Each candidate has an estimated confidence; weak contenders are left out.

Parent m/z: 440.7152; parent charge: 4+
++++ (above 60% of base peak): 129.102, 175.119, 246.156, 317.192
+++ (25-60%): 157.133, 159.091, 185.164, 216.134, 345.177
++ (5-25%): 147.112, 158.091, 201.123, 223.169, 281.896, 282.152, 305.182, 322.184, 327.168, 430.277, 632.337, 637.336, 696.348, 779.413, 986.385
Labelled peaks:
317.192  y3
175.119  y1
246.156  y2
159.091  W immonium
345.177  b3
216.134  b2
632.337  y6
779.413  y7
430.277  y4
158.091  y1-NH3
327.168  b3-H2O
Interpretation: SKEPEWSHFSDLAAR, confident, 99%
Molecular formula: C78H114N22O25 | Monoisotopic mass: 1758.8325 Da | Intensity explained: 59% | Bonds covered: 8 of 14 | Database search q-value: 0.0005 | Order not shown by the fragments: S1-K2, P4-H8, S10-D11

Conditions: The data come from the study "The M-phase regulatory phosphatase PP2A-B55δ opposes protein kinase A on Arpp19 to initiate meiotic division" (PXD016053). The sample is from Xenopus laevis. The sample was digested using trypsin. Tandem mass spectra were obtained on Q Exactive Plus.